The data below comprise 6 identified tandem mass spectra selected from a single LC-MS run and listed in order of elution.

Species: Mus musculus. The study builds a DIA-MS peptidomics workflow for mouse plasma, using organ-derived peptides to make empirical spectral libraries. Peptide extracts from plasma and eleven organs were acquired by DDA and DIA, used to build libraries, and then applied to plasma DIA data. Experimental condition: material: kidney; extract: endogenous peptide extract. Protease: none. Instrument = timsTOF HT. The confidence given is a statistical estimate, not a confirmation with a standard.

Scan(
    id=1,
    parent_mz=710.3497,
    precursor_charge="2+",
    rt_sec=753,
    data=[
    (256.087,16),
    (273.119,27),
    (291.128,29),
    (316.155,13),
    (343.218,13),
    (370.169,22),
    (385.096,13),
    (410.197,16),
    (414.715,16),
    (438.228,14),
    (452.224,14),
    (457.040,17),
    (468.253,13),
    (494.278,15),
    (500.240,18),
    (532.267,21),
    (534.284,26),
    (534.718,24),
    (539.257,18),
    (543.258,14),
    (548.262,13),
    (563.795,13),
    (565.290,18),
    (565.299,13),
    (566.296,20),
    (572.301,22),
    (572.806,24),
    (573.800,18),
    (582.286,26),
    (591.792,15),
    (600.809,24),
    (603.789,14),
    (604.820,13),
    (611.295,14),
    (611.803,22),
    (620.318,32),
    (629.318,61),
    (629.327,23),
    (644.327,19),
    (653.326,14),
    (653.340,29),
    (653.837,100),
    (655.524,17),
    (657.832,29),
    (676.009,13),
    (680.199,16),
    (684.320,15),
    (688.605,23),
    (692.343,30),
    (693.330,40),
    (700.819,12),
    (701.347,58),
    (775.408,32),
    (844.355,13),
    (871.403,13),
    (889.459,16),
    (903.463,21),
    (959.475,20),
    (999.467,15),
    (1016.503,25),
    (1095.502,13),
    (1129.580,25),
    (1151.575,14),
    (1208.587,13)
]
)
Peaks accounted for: y(3) +QGS (291.128) | y(6) +AGL (532.267) | y(8) +RS (775.408) | y(9) +Q (903.463) | y(11) +TF (1151.575) | y(12) +G (1208.587) | y(13)^2 +P (653.326) | b(4) (370.169) | b(9) (959.475) | b(10) +G (1016.503) | b(11) +L (1129.580) | b(11)^2 (565.290) | b(12)^2 +Q (629.318) | b(13)^2 +G (657.832) | y(3)-18 (273.119) | y(13)-18^2 (644.327) | b(8)-17 (871.403) | b(10)-17 (999.467) | b(10)-17^2 (500.240) | b(12)-18^2 (620.318) | prec-18^2 (701.347)
Best hit: NPGTFQRSAGLQGS - very strong
Calculated mass: 1418.6902 Da; Share of listed intensity explained: 38%; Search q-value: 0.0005; Protein's organism: Mus musculus

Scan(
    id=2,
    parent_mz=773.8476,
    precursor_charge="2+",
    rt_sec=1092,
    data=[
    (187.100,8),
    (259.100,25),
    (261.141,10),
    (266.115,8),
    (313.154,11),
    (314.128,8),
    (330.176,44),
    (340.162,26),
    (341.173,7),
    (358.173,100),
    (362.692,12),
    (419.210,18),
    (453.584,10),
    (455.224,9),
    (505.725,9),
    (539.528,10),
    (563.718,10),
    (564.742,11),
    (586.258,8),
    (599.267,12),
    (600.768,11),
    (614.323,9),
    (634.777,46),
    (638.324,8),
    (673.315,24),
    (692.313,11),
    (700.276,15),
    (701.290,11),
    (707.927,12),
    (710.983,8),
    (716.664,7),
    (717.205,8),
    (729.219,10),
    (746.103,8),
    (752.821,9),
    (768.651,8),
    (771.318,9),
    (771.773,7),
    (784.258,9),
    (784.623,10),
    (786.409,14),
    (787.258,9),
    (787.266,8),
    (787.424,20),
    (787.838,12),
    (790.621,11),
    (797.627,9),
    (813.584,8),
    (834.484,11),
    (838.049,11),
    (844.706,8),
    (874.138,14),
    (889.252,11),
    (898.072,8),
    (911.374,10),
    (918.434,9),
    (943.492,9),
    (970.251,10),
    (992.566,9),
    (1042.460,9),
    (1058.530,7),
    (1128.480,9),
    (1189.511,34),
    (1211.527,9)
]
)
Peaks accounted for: y(2) +LE (261.141) | y(4) +TG (419.210) | y(11) (1189.511) | b(4) (259.100) | b(5) +V (358.173) | b(6) +P (455.224) | b(12) (1128.480) | b(5)-18 (340.162) | b(10)-18 (911.374) | b(13)-18 (1211.527) | a(5) (330.176) | internal-PTDEEQ (700.276)
Best hit: SGGGVPTDEEQATGLE - strong
Calculated mass: 1545.6795 Da; Share of listed intensity explained: 36%; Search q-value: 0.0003

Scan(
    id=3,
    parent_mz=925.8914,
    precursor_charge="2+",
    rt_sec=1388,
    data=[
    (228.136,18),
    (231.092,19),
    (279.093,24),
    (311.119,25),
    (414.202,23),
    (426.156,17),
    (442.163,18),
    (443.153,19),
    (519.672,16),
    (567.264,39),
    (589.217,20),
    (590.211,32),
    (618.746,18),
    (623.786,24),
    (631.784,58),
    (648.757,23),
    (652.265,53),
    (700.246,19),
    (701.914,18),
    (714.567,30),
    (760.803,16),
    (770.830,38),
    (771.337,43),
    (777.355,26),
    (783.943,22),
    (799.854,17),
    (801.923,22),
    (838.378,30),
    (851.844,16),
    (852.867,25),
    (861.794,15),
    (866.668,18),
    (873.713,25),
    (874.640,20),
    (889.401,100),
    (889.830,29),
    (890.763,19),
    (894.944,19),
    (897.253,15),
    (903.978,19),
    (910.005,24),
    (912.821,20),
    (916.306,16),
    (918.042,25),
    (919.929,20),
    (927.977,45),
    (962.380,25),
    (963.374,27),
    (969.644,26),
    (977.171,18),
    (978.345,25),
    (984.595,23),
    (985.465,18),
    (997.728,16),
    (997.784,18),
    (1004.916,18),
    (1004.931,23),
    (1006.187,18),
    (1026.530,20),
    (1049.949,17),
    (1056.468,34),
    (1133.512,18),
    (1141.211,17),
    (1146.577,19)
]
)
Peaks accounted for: y(2) +YE (311.119) | y(3) +D (426.156) | y(4) +Y (589.217) | y(7) +PFE (962.380) | b(10) (889.401) | b(12) +PF (1133.512) | b(12)^2 (567.264) | b(13)^2 +E (631.784) | b(15)^2 +YD (770.830) | y(5)-18 (700.246) | internal-YDY (442.163) | internal-PFEYD (652.265) | b(15)^2+i (771.337)
Best hit: SGGSAKGTENPFEYDYE - strong
Calculated mass: 1849.7643 Da; Share of listed intensity explained: 30%; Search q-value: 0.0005; Protein's organism: Mus musculus

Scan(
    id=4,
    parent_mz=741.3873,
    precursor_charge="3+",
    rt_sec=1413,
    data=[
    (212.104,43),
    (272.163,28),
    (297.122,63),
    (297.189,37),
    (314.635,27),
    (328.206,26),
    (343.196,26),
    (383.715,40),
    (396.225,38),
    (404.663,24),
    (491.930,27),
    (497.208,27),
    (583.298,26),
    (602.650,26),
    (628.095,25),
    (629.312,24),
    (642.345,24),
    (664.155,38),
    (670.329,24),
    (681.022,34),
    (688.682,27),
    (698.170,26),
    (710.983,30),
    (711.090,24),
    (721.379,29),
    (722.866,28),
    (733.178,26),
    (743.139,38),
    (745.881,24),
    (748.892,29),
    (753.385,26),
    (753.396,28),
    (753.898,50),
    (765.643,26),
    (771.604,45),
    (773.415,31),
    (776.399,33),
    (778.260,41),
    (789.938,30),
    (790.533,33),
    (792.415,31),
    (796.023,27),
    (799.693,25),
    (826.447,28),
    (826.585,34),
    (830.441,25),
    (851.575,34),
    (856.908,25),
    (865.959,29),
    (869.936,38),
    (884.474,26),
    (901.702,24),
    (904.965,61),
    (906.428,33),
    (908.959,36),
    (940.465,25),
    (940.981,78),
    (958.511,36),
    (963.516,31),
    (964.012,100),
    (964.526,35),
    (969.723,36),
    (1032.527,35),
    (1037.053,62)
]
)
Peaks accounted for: y(2) +FM (297.122) | y(4) +EA (497.208) | y(15)^2 (776.399) | y(17)^2 +AW (904.965) | y(18)^2 +A (940.465) | y(20)^2 +AL (1032.527) | b(4) (343.196) | b(20)^2 (963.516) | b(21)^2 +F (1037.053) | b(3)-18 (212.104) | b(5)-18 (396.225)
Best hit: ASALAAWGGKAANKKATQEAFM - strong
Calculated mass: 2221.1314 Da; Share of listed intensity explained: 21%; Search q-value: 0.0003; Protein's organism: Mus musculus

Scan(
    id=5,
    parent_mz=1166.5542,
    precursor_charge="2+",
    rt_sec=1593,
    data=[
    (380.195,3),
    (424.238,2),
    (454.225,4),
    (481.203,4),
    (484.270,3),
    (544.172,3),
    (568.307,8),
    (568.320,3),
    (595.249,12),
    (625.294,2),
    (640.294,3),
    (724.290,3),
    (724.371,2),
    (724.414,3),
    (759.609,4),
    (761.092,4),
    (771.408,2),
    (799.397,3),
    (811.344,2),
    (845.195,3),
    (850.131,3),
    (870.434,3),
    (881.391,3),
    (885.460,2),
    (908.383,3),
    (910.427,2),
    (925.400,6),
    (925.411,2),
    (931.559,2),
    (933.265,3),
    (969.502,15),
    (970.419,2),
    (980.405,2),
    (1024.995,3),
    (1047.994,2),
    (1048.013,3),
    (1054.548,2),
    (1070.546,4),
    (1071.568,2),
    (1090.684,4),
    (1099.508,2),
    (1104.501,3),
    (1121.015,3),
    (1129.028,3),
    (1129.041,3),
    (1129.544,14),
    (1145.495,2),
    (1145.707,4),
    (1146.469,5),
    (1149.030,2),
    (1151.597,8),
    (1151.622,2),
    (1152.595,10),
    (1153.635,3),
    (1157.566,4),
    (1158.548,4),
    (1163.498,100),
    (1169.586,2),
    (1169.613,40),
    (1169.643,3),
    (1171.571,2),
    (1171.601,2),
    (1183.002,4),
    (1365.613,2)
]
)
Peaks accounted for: y(4) (481.203) | y(5) +N (595.249) | y(6) +E (724.290) | y(10) (1163.498) | b(6) (568.307) | b(9) +SSQ (870.434) | b(10) +V (969.502) | b(11) +T (1070.546) | b(12) +V (1169.613) | y(10)-18 (1145.495) | y(10)-17 (1146.469) | b(8)-18 (724.371) | b(12)-18 (1151.597) | b(12)-17 (1152.595) | prec-18^2 (1157.566)
Best hit: VQGPSVSSQVTVPENVENQNYG - strong
Calculated mass: 2331.0979 Da; Share of listed intensity explained: 59%; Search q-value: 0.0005; Protein's organism: Mus musculus

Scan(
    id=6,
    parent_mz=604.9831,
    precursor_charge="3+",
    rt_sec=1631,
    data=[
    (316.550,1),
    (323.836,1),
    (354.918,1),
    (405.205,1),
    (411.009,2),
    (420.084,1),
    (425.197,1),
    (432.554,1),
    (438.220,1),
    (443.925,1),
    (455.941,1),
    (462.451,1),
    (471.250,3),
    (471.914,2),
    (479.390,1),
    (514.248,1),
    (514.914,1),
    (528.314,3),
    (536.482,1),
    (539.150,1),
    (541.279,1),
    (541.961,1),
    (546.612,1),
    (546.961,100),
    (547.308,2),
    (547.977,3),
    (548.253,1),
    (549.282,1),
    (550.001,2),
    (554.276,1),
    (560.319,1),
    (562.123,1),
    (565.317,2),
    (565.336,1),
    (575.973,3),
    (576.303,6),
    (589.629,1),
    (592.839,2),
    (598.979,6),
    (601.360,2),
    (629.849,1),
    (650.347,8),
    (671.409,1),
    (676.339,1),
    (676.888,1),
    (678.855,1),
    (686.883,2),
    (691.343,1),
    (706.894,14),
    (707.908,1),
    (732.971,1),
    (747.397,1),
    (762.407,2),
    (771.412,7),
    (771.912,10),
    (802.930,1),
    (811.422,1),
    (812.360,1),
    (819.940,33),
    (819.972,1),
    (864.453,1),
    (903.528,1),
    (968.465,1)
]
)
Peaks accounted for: y(6) (671.409) | y(9)^2 +DRI (528.314) | y(10)^2 +E (592.839) | y(11)^2 +D (650.347) | y(12)^2 +I (706.894) | y(13)^2 +E (771.412) | y(14)^2 +P (819.940) | y(14)^3 (546.961) | y(15)^3 +S (575.973) | b(5) (514.248) | y(13)-18^2 (762.407) | y(14)-17^2 (811.422) | prec-18^3 (598.979) | y(13)^2+i (771.912)
Best hit: SSPEIDEDRIPNSLLK - strong
Calculated mass: 1811.9265 Da; Share of listed intensity explained: 74%; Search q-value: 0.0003; Protein's organism: Mus musculus